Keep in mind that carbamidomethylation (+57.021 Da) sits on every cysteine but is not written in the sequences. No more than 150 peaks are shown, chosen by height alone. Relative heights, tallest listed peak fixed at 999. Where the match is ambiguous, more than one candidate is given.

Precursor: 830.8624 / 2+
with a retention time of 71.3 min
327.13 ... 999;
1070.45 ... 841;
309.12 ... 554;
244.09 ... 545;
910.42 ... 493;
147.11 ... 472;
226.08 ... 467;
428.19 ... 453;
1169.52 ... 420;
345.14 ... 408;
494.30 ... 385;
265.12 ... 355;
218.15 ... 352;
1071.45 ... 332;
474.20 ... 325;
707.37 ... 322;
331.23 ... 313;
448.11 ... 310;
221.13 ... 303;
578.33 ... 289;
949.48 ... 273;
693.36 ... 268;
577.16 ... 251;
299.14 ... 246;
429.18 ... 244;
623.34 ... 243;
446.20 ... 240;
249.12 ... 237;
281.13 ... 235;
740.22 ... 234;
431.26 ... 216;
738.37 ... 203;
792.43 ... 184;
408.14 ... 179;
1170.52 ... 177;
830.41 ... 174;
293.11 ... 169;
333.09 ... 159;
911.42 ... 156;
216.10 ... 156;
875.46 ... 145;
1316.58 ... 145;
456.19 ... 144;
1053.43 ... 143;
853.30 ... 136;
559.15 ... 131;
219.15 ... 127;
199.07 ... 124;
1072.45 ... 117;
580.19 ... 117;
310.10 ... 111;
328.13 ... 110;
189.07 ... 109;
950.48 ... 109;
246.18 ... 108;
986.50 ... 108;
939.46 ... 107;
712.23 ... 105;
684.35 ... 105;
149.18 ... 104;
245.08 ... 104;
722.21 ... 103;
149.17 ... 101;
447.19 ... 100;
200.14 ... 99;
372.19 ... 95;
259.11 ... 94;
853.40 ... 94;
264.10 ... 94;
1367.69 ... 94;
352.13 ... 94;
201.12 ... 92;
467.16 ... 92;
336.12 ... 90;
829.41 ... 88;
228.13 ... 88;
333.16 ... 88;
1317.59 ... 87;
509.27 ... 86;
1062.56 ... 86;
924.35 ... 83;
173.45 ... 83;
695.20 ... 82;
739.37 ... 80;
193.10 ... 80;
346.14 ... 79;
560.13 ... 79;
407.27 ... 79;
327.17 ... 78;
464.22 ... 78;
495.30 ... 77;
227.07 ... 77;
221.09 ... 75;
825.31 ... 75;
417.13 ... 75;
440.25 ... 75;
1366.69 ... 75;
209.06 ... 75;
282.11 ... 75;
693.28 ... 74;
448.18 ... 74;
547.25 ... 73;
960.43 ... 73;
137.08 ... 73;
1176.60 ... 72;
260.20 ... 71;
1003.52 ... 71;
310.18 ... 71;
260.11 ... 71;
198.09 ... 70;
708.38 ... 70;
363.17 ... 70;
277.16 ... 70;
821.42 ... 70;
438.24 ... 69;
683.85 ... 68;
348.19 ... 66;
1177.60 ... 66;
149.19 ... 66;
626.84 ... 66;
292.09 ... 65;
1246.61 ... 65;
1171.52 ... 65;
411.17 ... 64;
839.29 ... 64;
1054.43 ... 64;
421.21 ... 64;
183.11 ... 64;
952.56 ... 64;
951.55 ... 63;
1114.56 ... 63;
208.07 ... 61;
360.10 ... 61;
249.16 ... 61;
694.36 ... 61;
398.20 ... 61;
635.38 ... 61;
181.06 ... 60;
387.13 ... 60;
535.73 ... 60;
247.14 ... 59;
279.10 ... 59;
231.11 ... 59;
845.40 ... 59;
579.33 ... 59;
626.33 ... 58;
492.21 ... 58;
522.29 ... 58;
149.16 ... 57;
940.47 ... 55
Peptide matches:
- ENTFVCGDDEYLAK: 0.99
Modified residues: only the fixed ones
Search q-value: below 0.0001
Neutral mass: 1659.710 Da
Order not fixed by the main ion series: E1-N2
Fragment annotation: 147.11 [y1]; 218.15 [y2]; 331.23 [y3]; 494.30 [y4]; 623.34 [y5]; 738.37 [y6]; 853.40 [y7]; 910.42 [y8]; 1070.45 [y9]; 535.73 [y9²⁺]; 1169.52 [y10]; 1316.58 [y11]; 244.09 [b2]; 345.14 [b3]; 492.21 [b4]; 200.14 [y2-H2O]; 201.12 [y2-NH3]; 1053.43 [y9-NH3]; 226.08 [b2-H2O]; 227.07 [b2-NH3]; 327.13 [b3-H2O]; 474.20 [b4-H2O]; 216.10 [a2]; 464.22 [a4]; 333.09 [int(CGD)]; 348.19 [int(TFV)]; 360.10 [int(DDE)]; 363.17 [int(NTF)]; 408.14 [int(DEY)]; 417.13 [int(GDDE)]; 448.11 [int(CGDD)]; 328.13 [b3-H2O iso1]; 346.14 [b3 iso1]; 495.30 [y4 iso1]; 739.37 [y6 iso1]; 911.42 [y8 iso1]; 1054.43 [y9-NH3 iso1]; 1071.45 [y9 iso1]; 1072.45 [y9 iso2]; 1170.52 [y10 iso1]; 1171.52 [y10 iso2]; 1317.59 [y11 iso1]
Likely co-fragmented peptide: MGYDQQM(ox)VDFGQVK, charge 2, m/z 831.37; its peaks: 189.07 [b2]; 246.18 [y2]; 352.13 [b3]; 431.26 [y4]; 467.16 [b4]; 578.33 [y5]; 693.36 [y6]; 792.43 [y7]; 939.46 [y8]

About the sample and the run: The sample material stems from Fusobacterium nucleatum subsp. nucleatum ATCC 23726. The sample: strain: ATCC 23726; material: cells; genome: NZ_CP028109.1. Protein cleavage by trypsin. Instrument: Orbitrap Fusion (fragmentation by HCD).